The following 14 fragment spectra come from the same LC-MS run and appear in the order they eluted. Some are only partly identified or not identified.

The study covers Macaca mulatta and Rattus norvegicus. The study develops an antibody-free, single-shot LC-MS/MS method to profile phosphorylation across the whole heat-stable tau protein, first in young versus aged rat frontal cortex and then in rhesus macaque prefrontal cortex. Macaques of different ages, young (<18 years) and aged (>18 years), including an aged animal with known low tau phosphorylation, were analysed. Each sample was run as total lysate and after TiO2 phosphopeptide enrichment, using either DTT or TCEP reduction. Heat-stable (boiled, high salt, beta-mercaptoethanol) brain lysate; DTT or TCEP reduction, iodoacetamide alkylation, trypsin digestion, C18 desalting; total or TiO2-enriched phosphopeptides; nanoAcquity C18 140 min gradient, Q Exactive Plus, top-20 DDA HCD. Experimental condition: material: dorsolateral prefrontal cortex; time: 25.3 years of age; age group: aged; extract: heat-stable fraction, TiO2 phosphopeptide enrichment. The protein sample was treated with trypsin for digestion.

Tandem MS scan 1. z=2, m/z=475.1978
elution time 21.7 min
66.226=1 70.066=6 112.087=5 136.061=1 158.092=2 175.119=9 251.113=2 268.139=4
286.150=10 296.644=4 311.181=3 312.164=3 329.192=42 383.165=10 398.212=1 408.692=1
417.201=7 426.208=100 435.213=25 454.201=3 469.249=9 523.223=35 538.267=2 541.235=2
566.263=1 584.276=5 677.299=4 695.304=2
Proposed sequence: (pyro)-QRDAS(ph)PGR (very strong, 99%)
What each peak is: 70.066 -> Imm-P | 112.087 -> Imm-R-NH3 | 158.092 -> y_1-NH3 | 175.119 -> y_1 | 251.113 -> b_2-NH3 | 268.139 -> b_2 | 311.181 -> y_3-H2O | 312.164 -> y_3-NH3 | 329.192 -> y_3 | 383.165 -> b_3 | 398.212 -> y_4-H3PO4 | 426.208 -> prec-H3PO4^2+ | 454.201 -> b_4 | 469.249 -> y_5-H3PO4 | 523.223 -> b_5-H3PO4 | 584.276 -> y_6-H3PO4 | 677.299 -> b_7-H3PO4

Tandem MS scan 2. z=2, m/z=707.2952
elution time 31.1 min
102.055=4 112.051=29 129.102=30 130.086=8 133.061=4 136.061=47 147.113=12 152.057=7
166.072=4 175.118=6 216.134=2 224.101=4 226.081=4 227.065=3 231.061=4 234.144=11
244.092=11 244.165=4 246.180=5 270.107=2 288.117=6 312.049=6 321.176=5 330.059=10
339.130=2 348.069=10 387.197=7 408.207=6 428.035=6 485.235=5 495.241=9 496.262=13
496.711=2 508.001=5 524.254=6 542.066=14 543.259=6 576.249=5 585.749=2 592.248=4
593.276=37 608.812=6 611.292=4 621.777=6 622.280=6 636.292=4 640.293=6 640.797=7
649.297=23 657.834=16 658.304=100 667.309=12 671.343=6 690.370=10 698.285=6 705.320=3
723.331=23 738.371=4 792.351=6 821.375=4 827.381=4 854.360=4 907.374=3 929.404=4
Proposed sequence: TERHS(ph)PMSSSSK (very strong, 99%)
What each peak is: 102.055 -> Imm-E | 129.102 -> y_1-H2O | 130.086 -> y_1-NH3 | 147.113 -> y_1 | 216.134 -> y_2-H2O | 234.144 -> y_2 | 321.176 -> y_3 | 387.197 -> b_3 | 408.207 -> y_4 | 495.241 -> y_5 | 496.262 -> a_4 | 524.254 -> b_4 | 543.259 -> y_10-H3PO4^2+ | 592.248 -> y_10^2+ | 593.276 -> b_5-H3PO4 | 658.304 -> prec-H3PO4^2+ | 698.285 -> prec-H2O^2+ | 705.320 -> y_7-H2O | 723.331 -> y_7 | 792.351 -> y_8-H3PO4 | 821.375 -> b_7-H3PO4 | 929.404 -> y_9-H3PO4

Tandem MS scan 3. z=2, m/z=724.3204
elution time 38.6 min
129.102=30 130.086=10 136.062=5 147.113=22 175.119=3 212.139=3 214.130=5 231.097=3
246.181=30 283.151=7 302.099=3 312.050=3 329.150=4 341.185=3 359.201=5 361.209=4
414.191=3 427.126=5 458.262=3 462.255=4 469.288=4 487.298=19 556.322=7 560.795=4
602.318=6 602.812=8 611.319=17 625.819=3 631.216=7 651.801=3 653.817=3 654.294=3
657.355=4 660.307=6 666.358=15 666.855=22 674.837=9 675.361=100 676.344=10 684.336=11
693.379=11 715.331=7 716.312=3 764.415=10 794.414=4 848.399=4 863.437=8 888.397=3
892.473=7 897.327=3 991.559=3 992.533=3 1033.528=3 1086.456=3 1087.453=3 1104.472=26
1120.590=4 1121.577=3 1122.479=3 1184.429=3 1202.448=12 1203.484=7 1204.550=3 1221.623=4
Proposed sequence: RGS(ph)MGSTGTATDVK (moderate, 65%); or RGSMGS(ph)TGTATDVK (very weak, 15%); or RGSMGST(ph)GTATDVK (very weak, 5%)
The site of the modification is ambiguous.
What each peak is under the best match: 129.102 -> y_1-H2O | 130.086 -> y_1-NH3 | 147.113 -> y_1 | 214.130 -> b_2 | 246.181 -> y_2 | 283.151 -> b_3-H3PO4 | 361.209 -> y_3 | 414.191 -> b_4-H3PO4 | 462.255 -> y_4 | 716.312 -> b_8-H3PO4 | 888.397 -> b_10-H3PO4 | 897.327 -> b_9-H2O | 1104.472 -> b_12-H3PO4 | 1184.429 -> b_12-H2O | 1202.448 -> b_12

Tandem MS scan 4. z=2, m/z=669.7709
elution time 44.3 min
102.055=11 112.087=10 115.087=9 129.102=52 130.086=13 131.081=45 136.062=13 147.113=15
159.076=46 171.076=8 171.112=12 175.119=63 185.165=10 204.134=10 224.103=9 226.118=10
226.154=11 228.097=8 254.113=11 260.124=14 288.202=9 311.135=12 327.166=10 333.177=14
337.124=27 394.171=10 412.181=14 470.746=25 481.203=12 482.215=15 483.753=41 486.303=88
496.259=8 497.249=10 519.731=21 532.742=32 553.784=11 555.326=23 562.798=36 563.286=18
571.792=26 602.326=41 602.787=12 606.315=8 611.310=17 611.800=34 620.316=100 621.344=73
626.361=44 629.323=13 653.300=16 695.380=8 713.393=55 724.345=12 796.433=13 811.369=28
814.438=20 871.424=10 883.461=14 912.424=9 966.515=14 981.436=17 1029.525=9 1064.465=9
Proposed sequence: SATS(ph)TSAS(ph)PTLR (very strong, 98%)
What each peak is: 112.087 -> Imm-R-NH3 | 131.081 -> a_2 | 159.076 -> b_2 | 175.119 -> y_1 | 260.124 -> b_3 | 288.202 -> y_2 | 486.303 -> y_4 | 555.326 -> y_5-H3PO4 | 626.361 -> y_6-H3PO4 | 653.300 -> y_5 | 713.393 -> y_7-H3PO4 | 724.345 -> y_6 | 811.369 -> y_7 | 814.438 -> y_8-H3PO4 | 912.424 -> y_8 | 981.436 -> y_9-H3PO4

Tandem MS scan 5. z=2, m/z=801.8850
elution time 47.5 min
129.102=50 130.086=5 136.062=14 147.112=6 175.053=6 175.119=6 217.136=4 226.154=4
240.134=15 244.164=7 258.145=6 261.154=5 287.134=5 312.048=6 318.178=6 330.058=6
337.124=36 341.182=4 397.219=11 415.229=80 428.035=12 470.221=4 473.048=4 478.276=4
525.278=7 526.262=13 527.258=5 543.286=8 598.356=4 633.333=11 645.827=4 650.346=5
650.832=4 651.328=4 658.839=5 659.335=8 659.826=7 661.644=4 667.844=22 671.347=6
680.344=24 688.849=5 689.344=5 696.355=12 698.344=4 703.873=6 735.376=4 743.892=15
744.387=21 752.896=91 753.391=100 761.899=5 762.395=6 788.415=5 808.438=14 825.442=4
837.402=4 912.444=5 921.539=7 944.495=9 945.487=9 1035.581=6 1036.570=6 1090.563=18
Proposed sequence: IGS(ph)TENLKHQPGGGK (moderate, 70%); or IGST(ph)ENLKHQPGGGK (very weak, 30%)
The site of the modification is ambiguous.
What each peak is under the best match: 129.102 -> y_1-H2O | 130.086 -> y_1-NH3 | 147.112 -> y_1 | 240.134 -> b_3-H3PO4 | 261.154 -> y_3 | 318.178 -> y_4 | 341.182 -> b_4-H3PO4 | 415.229 -> y_5 | 470.221 -> b_5-H3PO4 | 526.262 -> y_6-NH3 | 543.286 -> y_6 | 633.333 -> y_12^2+ | 651.328 -> b_13-H3PO4^2+ | 667.844 -> y_13-H3PO4^2+ | 680.344 -> y_7 | 696.355 -> y_14-H3PO4^2+ | 752.896 -> prec-H3PO4^2+ | 753.391 -> prec-H3PO4^2+ iso1 | 808.438 -> y_8 | 825.442 -> b_8-H3PO4 | 1090.563 -> b_10-H3PO4

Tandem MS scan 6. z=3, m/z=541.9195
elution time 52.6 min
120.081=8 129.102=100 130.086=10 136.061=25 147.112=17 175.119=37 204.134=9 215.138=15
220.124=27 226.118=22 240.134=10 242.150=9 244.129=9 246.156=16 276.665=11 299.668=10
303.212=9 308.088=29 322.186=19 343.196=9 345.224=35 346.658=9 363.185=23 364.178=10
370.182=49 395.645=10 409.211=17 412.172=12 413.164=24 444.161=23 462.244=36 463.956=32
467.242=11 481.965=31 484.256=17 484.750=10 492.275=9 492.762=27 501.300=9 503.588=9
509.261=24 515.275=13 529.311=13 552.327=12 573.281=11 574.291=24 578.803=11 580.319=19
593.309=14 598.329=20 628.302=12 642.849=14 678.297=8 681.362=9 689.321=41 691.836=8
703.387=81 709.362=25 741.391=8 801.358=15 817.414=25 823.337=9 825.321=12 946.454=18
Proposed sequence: RSGS(ph)PLEKDNDGLR (strong, 90%); or RS(ph)GSPLEKDNDGLR (very weak, 10%)
The site of the modification is ambiguous.
What each peak is under the best match: 175.119 -> y_1 | 345.224 -> y_3 | 370.182 -> b_4-H3PO4 | 409.211 -> y_7^2+ | 509.261 -> prec-H3PO4^3+ | 574.291 -> y_5 | 578.803 -> y_10^2+ | 580.319 -> b_6-H3PO4 | 678.297 -> b_6 | 689.321 -> y_6 | 709.362 -> b_7-H3PO4 | 817.414 -> y_7 | 946.454 -> y_8

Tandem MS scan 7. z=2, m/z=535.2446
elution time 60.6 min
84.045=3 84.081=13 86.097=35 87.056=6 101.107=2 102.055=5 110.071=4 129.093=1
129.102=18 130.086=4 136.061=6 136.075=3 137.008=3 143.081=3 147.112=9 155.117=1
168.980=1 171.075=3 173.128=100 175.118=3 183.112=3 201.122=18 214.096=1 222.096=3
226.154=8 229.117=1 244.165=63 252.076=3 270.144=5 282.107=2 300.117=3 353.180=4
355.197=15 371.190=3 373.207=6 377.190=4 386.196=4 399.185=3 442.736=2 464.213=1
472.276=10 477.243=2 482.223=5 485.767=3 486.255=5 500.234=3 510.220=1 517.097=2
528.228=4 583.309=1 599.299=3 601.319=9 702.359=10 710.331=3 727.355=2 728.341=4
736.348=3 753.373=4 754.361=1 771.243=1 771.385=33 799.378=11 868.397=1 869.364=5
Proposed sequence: SLS(ph)TEVEPK (very strong, 99%)
What each peak is: 84.045 -> Imm-E-H2O | 84.081 -> Imm-K-NH3 | 86.097 -> Imm-L/I | 101.107 -> Imm-K | 102.055 -> Imm-E | 129.102 -> y_1-H2O | 130.086 -> y_1-NH3 | 147.112 -> y_1 | 173.128 -> a_2 | 183.112 -> b_2-H2O | 201.122 -> b_2 | 226.154 -> y_2-H2O | 229.117 -> internal-EV | 244.165 -> y_2 | 270.144 -> b_3-H3PO4 | 355.197 -> y_3-H2O | 371.190 -> b_4-H3PO4 | 373.207 -> y_3 | 386.196 -> y_7-H3PO4^2+ | 442.736 -> y_8-H3PO4^2+ | 472.276 -> y_4 | 486.255 -> prec-H3PO4^2+ | 500.234 -> b_5-H3PO4 | 583.309 -> y_5-H2O | 599.299 -> b_6-H3PO4 | 601.319 -> y_5 | 702.359 -> y_6 | 728.341 -> b_7-H3PO4 | 771.385 -> y_7-H3PO4 | 869.364 -> y_7

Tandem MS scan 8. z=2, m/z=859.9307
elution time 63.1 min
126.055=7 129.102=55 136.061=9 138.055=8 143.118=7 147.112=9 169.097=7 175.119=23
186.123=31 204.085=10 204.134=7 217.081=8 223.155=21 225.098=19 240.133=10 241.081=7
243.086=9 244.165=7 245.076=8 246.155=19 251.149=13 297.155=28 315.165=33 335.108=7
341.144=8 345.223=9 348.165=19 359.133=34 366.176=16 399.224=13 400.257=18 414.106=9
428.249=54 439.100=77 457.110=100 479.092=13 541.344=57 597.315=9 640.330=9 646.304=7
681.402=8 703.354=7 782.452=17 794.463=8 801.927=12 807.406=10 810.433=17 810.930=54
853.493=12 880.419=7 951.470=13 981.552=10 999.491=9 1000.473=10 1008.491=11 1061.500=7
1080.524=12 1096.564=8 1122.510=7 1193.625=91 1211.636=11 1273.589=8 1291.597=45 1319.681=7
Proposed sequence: GKELPDQATAS(ph)PVVAR (very strong, 98%)
What each peak is: 169.097 -> b_2-NH3 | 175.119 -> y_1 | 186.123 -> b_2 | 246.155 -> y_2 | 297.155 -> b_3-H2O | 315.165 -> b_3 | 341.144 -> internal-PDQ | 345.223 -> y_3 | 400.257 -> a_4 | 428.249 -> b_4 | 541.344 -> y_5 | 597.315 -> y_12-H3PO4^2+ | 640.330 -> b_6 | 646.304 -> y_12^2+ | 681.402 -> y_7-H3PO4 | 782.452 -> y_8-H3PO4 | 810.930 -> prec-H3PO4^2+ | 853.493 -> y_9-H3PO4 | 880.419 -> y_8 | 951.470 -> y_9 | 981.552 -> y_10-H3PO4 | 1080.524 -> b_11-H3PO4 | 1096.564 -> y_11-H3PO4 | 1193.625 -> y_12-H3PO4 | 1273.589 -> y_12-H2O | 1291.597 -> y_12

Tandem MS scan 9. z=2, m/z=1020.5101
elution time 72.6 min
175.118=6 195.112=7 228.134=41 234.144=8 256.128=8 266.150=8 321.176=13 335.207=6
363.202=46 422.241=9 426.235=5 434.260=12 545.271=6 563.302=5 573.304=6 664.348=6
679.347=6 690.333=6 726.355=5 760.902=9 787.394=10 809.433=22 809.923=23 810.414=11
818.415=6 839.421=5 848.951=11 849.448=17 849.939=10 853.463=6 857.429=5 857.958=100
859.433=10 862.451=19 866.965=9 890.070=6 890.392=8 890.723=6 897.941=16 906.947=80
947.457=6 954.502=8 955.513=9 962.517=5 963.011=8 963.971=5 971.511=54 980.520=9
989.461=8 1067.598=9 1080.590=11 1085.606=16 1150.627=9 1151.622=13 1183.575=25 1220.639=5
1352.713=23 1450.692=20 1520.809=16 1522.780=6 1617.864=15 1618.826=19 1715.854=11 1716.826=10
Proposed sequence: LNPPPAPPARS(ph)PTTELSSK (very strong, 99%)
What each peak is: 195.112 -> internal-PP | 228.134 -> b_2 | 234.144 -> y_2 | 266.150 -> internal-PPA | 321.176 -> y_3 | 363.202 -> internal-PPPA | 422.241 -> b_4 | 434.260 -> y_4 | 563.302 -> y_5 | 573.304 -> b_6-NH3 | 664.348 -> y_6 | 760.902 -> y_15-H3PO4^2+ | 809.433 -> y_16-H3PO4^2+ | 857.958 -> y_17-H3PO4^2+ | 862.451 -> y_8 | 897.941 -> y_17-H2O^2+ | 906.947 -> y_17^2+ | 947.457 -> b_18^2+ | 963.971 -> y_18^2+ | 1080.590 -> b_11-H3PO4 | 1352.713 -> y_13-H3PO4 | 1450.692 -> y_13 | 1520.809 -> y_15-H3PO4 | 1617.864 -> y_16-H3PO4

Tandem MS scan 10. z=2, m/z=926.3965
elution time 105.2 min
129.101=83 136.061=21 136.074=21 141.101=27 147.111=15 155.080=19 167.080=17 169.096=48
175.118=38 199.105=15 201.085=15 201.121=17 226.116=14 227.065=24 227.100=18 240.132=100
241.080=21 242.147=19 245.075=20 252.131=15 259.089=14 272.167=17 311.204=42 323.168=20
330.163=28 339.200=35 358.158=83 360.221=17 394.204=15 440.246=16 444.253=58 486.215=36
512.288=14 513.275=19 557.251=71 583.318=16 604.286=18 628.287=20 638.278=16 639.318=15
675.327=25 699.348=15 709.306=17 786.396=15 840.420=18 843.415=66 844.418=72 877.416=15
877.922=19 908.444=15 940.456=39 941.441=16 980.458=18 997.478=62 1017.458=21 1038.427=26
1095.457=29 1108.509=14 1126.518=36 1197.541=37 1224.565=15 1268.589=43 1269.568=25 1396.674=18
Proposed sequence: (ac)-SDLQAAEGPGSWS(ph)PTAR (very strong, 99%)
What each peak is: 155.080 -> internal-GP | 175.118 -> y_1 | 199.105 -> internal-PT | 201.085 -> internal-AE | 227.065 -> b_2-H2O | 242.147 -> internal-LQ | 245.075 -> b_2 | 330.163 -> a_3 | 358.158 -> b_3 | 444.253 -> y_4 | 486.215 -> b_4 | 513.275 -> y_5-H3PO4 | 557.251 -> b_5 | 628.287 -> b_6 | 699.348 -> y_6-H3PO4 | 940.456 -> y_9-H3PO4 | 997.478 -> y_10-H3PO4 | 1038.427 -> y_9 | 1095.457 -> y_10 | 1126.518 -> y_11-H3PO4 | 1268.589 -> y_13-H3PO4

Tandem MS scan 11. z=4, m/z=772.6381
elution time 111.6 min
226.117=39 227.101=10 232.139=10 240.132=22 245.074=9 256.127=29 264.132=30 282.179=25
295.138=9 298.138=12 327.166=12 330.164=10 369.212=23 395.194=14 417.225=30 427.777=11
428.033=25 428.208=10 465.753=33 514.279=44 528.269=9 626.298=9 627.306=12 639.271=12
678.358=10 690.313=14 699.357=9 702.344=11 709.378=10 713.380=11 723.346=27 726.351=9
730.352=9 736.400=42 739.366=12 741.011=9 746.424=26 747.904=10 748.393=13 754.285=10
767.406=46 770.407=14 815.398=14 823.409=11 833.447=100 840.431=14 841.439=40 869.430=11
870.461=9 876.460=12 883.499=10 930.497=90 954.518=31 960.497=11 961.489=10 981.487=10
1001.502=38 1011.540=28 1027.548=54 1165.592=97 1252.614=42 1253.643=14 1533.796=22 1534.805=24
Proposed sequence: LEKEQAAALGPASATPALSSS(ph)PPPPSTLYR (very weak, 25%); or LEKEQAAALGPASAT(ph)PALSSSPPPPSTLYR (very weak, 25%); or LEKEQAAALGPAS(ph)ATPALSSSPPPPSTLYR (very weak, 15%); or LEKEQAAALGPASATPALS(ph)SSPPPPSTLYR (very weak, 15%)
The site of the modification is ambiguous.
What each peak is under the best match: 226.117 -> internal-GPA | 256.127 -> internal-PAS | 282.179 -> internal-PAL | 327.166 -> internal-PASA | 369.212 -> internal-PALS | 417.225 -> y_7^2+ | 428.208 -> internal-PASAT | 465.753 -> y_8^2+ | 514.279 -> y_9^2+ | 699.357 -> b_6 | 736.400 -> y_6 | 770.407 -> b_7 | 833.447 -> y_7 | 841.439 -> b_8 | 930.497 -> y_8 | 954.518 -> b_9 | 1011.540 -> b_10 | 1027.548 -> y_9

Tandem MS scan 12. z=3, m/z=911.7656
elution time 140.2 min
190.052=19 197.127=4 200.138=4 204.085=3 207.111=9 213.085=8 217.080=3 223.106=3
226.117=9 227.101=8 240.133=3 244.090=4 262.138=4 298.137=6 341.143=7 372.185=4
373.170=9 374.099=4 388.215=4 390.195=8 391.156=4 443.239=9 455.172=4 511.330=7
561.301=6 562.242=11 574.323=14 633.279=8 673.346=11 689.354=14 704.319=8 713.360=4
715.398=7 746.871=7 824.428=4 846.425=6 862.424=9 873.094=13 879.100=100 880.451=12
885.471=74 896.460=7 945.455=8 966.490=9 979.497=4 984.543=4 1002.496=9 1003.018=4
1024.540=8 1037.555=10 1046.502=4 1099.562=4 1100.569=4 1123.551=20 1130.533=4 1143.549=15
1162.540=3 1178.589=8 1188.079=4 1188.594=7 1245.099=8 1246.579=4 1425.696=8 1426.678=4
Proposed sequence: ASS(ph)LLSRFSREEFPTLQAAGDQDK (very weak, 25%); or ASSLLSRFS(ph)REEFPTLQAAGDQDK (very weak, 25%); or AS(ph)SLLSRFSREEFPTLQAAGDQDK (very weak, 25%); or ASSLLS(ph)RFSREEFPTLQAAGDQDK (very weak, 15%)
The site of the modification is ambiguous.
What each peak is under the best match: 244.090 -> internal-AGD | 262.138 -> y_2 | 372.185 -> y_3-H2O | 373.170 -> y_3-NH3 | 390.195 -> y_3 | 562.242 -> y_5 | 633.279 -> y_6 | 673.346 -> b_12-H3PO4^2+ | 704.319 -> y_7 | 746.871 -> b_13-H3PO4^2+ | 879.100 -> prec-H3PO4^3+ | 945.455 -> y_9 | 966.490 -> b_17-H3PO4^2+ | 1046.502 -> y_10 | 1123.551 -> b_21-H3PO4^2+ | 1143.549 -> y_11 | 1245.099 -> b_23-H3PO4^2+

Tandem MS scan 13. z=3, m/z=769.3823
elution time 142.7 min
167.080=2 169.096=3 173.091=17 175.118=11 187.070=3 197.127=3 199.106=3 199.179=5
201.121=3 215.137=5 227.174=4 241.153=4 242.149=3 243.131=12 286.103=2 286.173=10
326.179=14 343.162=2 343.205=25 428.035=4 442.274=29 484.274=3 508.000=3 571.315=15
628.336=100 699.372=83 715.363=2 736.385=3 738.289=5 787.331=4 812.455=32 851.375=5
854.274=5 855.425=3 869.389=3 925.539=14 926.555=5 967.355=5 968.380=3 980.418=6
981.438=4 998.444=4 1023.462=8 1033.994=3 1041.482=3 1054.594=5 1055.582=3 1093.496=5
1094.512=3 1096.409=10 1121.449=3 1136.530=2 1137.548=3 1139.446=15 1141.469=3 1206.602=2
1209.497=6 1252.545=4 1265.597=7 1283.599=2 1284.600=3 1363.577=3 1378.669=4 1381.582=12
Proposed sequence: TALPTSGSS(ph)AGELELLAGEVPAR (moderate, 70%); or TALPTSGS(ph)SAGELELLAGEVPAR (very weak, 15%); or TALPTS(ph)GSSAGELELLAGEVPAR (very weak, 15%)
The site of the modification is ambiguous.
What each peak is under the best match: 169.096 -> internal-PA | 173.091 -> b_2 | 175.118 -> y_1 | 187.070 -> internal-GE | 197.127 -> internal-VP | 199.106 -> internal-PT | 199.179 -> internal-LL-CO | 215.137 -> internal-EL-CO | 227.174 -> internal-LL | 242.149 -> internal-LAG | 243.131 -> internal-EL | 286.173 -> b_3 | 326.179 -> y_3-NH3 | 343.205 -> y_3 | 442.274 -> y_4 | 484.274 -> b_5 | 571.315 -> b_6 | 628.336 -> b_7 | 699.372 -> y_7 | 715.363 -> b_8 | 812.455 -> y_8 | 855.425 -> b_10-H3PO4 | 925.539 -> y_9 | 1041.482 -> b_12-H3PO4 | 1054.594 -> y_10 | 1094.512 -> y_22-NH3^2+ | 1121.449 -> b_12-H2O | 1139.446 -> b_12 | 1252.545 -> b_13 | 1283.599 -> b_14-H3PO4 | 1284.600 -> b_14-H3PO4 iso1 | 1363.577 -> b_14-H2O | 1381.582 -> b_14

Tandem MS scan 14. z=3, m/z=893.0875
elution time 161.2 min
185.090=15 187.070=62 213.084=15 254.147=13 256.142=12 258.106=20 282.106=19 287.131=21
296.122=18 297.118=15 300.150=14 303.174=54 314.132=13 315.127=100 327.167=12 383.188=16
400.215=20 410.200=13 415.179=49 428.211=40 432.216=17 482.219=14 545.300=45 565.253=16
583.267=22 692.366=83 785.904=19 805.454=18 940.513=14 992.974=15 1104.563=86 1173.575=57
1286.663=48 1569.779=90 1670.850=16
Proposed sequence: GAGEIPAPSETPWLS(ph)PDSLFLEQR (very strong, 99%)
What each peak is: 185.090 -> internal-PS | 187.070 -> internal-GE | 213.084 -> internal-PD | 258.106 -> internal-EQ | 287.131 -> a_4 | 296.122 -> internal-PSE-H2O | 297.118 -> b_4-H2O | 300.150 -> internal-GEI | 303.174 -> y_2 | 314.132 -> internal-PSE | 315.127 -> b_4 | 400.215 -> a_5 | 410.200 -> b_5-H2O | 415.179 -> internal-PSET | 428.211 -> b_5 | 432.216 -> y_3 | 482.219 -> internal-PAPSE | 545.300 -> y_4 | 583.267 -> internal-PAPSET | 692.366 -> y_5 | 805.454 -> y_6 | 1104.563 -> y_9 | 1173.575 -> y_10-H3PO4 | 1286.663 -> y_11-H3PO4 | 1569.779 -> y_13-H3PO4 | 1670.850 -> y_14-H3PO4